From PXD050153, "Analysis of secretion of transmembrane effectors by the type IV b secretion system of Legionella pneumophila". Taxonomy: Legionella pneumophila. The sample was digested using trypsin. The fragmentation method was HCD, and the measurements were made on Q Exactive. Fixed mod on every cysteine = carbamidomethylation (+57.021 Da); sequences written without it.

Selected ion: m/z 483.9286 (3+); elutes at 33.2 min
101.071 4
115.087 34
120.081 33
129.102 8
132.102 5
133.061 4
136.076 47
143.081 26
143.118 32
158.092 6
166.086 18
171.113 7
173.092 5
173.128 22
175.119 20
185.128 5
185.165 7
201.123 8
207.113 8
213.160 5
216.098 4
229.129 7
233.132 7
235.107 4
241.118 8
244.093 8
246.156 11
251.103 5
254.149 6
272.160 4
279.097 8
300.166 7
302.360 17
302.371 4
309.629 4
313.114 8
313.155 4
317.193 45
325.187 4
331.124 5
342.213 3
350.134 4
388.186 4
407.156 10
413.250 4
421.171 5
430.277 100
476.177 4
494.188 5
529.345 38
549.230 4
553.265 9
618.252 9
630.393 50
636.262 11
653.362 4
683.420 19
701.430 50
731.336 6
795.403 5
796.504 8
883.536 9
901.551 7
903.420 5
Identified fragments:
| m/z | ion |
|---|---|
| 175.119 | y_1 |
| 246.156 | y_2 |
| 317.193 | y_3 |
| 430.277 | y_4 |
| 529.345 | y_5 |
| 630.393 | y_6 |
| 701.430 | y_7 |
| 901.551 | y_9 |
| 143.081 | b_2 |
| 421.171 | b_4 |
| 549.230 | b_5 |
| 636.262 | b_6 |
| 158.092 | y_1-17 |
| 229.129 | y_2-17 |
| 300.166 | y_3-17 |
| 413.250 | y_4-17 |
| 683.420 | y_7-18 |
| 342.213 | y_7-18^2+ |
| 796.504 | y_8-18 |
| 883.536 | y_9-18 |
| 618.252 | b_6-18 |
| 731.336 | b_7-18 |
| 903.420 | b_9-18 |
| 115.087 | a_2 |
| 173.092 | int. AT |
| 173.128 | int. SI-28 |
| 185.128 | int. IA |
| 185.165 | int. VI-28 |
| 201.123 | int. SI |
| 207.113 | int. AY-28 |
| 213.160 | int. VI |
| 216.098 | int. QS |
| 235.107 | int. AY |
| 244.093 | int. DQ |
| 251.103 | int. YD-28 |
| 254.149 | int. SIA-18 |
| 272.160 | int. SIA |
| 279.097 | int. YD |
| 313.114 | int. DQS-18 |
| 331.124 | int. DQS |
| 350.134 | int. AYD |
| 407.156 | int. YDQ |
| 494.188 | int. YDQS |
| 101.071 | imm(Q) |
| 136.076 | imm(Y) |
First choice: AAYDQSIATVIAAR
Reliability: 99%
Modifications: none
Chemical formula: C63H104N18O21
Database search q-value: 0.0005
Observed mass: 1448.764 Da
Residues whose order the peaks leave open: Y3-D4